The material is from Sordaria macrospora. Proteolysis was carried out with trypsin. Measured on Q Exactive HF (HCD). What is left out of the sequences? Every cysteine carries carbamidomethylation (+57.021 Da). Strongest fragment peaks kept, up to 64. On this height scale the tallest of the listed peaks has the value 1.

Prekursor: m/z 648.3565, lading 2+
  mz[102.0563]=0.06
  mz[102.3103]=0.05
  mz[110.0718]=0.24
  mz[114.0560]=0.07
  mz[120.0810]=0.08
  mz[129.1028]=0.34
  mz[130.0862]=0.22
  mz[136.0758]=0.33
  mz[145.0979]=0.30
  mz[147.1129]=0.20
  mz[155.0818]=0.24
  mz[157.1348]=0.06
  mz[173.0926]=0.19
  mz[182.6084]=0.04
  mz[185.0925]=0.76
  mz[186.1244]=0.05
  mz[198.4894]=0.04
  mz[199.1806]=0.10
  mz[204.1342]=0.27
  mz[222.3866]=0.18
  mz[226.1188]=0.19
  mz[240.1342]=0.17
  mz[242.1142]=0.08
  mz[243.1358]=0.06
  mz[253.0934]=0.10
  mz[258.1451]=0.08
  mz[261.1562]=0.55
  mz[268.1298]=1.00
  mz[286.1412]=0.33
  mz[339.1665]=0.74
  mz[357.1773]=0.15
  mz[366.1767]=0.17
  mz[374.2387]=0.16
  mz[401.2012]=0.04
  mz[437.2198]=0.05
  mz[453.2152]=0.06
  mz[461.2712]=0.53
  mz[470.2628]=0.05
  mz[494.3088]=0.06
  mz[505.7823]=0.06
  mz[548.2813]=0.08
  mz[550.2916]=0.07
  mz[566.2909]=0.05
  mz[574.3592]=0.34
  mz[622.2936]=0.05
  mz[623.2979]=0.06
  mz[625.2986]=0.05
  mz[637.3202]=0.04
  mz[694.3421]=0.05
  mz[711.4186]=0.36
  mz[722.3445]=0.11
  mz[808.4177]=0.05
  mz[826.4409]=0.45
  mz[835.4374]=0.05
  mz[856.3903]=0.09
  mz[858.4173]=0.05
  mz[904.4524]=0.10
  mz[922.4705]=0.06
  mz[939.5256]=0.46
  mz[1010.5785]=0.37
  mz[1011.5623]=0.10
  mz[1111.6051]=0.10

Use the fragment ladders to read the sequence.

With m/z 648.3565 and charge 2+, the precursor has a neutral mass of 1294.698 Da.

y ions, from the C-terminus, starting at water plus a proton (19.018):
y1 147.1129: +128.0951 = K
y2 204.1342: +57.0213 = G
y3 261.1562: +57.0220 = G
y4 374.2387: +113.0825 = L/I
y5 461.2712: +87.0325 = S
y6 574.3592: +113.0880 = L/I
y7 711.4186: +137.0594 = H
y8 826.4409: +115.0223 = D
y9 939.5256: +113.0847 = L/I
y10 1010.5785: +71.0529 = A
Last y ion to whole peptide (MH+): 285.13 = tentatively E + R, order unknown

b-ion series, N-terminus onward, starting at 1.007 (a proton):
b1 114.0560: +113.0487 = A with the terminal +42.01
b2 185.0925: +71.0365 = A
b3 286.1412: +101.0487 = T
b4 357.1773: +71.0361 = A
b5 470.2628: +113.0855 = L/I
b7 722.3445: +252.0817 = tentatively D + H, order unknown
b8 835.4374: +113.0929 = L/I
b9 922.4705: +87.0331 = S

The spectrum matches (ac)-AATALDHLSLGGK, whose calculated mass is 1294.688 Da. Note that the steps do not separate L from I.

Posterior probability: 0.99
Fragment annotation:
- 147.1129: y1
- 204.1342: y2
- 261.1562: y3
- 374.2387: y4
- 461.2712: y5
- 574.3592: y6
- 711.4186: y7
- 826.4409: y8
- 939.5256: y9
- 1010.5785: y10
- 505.7823: y10++
- 1111.6051: y11
- 114.0560: b1
- 185.0925: b2
- 286.1412: b3
- 357.1773: b4
- 470.2628: b5
- 722.3445: b7
- 835.4374: b8
- 922.4705: b9
- 129.1028: y1-H2O
- 130.0862: y1-NH3
- 186.1244: y2-H2O
- 808.4177: y8-H2O
- 268.1298: b3-H2O
- 339.1665: b4-H2O
- 904.4524: b9-H2O
- 566.2909: b12-H2O++
- 258.1451: a3
- 145.0979: AT-CO internal
- 155.0818: AT-H2O internal
- 173.0926: AT internal
- 253.0934: DH internal
- 366.1767: LDH internal
- 401.2012: TALD internal
- 110.0718: imm. H